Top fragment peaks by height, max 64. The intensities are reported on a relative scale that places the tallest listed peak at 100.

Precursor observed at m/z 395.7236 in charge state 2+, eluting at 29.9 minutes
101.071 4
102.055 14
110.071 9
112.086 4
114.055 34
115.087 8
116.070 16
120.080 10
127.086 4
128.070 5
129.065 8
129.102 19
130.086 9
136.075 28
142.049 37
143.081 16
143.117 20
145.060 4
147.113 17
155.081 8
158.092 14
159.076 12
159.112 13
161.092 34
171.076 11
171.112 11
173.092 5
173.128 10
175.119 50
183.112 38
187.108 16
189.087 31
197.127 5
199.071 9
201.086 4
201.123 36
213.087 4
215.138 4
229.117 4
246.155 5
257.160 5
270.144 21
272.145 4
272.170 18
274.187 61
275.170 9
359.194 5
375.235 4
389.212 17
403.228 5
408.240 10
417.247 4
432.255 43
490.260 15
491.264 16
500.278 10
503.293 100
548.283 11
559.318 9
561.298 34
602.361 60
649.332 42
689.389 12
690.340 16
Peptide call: TSVAGTVR 0.99
Mods: none
Elemental formula: C32H59N11O12
Theoretical neutral mass: 789.4345 Da
Error: -2.3 ppm
Backbone bonds with an ion: 7 of 7
Protein match: NAD-dependent protein deacetylase sirtuin-1 (SIRT1, Q96EB6)
Precursor neutral mass: 789.433 Da
Annotated peaks:
175.12 y1
274.19 y2
375.24 y3
432.26 y4
503.29 y5
602.36 y6
689.39 y7
189.09 b2
359.19 b4
158.09 y1-NH3
257.16 y2-NH3
171.08 b2-H2O
270.14 b3-H2O
161.09 a2
101.07 AG-CO internal
129.07 AG internal
143.12 VA-CO internal
159.08 GT internal
159.11 SV-CO internal
171.11 VA internal
173.13 TV-CO internal
183.11 TV-H2O internal
187.11 SV internal
201.12 TV internal
112.09 immonium R-NH3

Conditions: Sample organism: Homo sapiens. Sample details: material: colorectal tissue, microdissected cells (FFPE); clinical group: cancer. The protease used was trypsin. The technique used to fragment the peptides was HCD.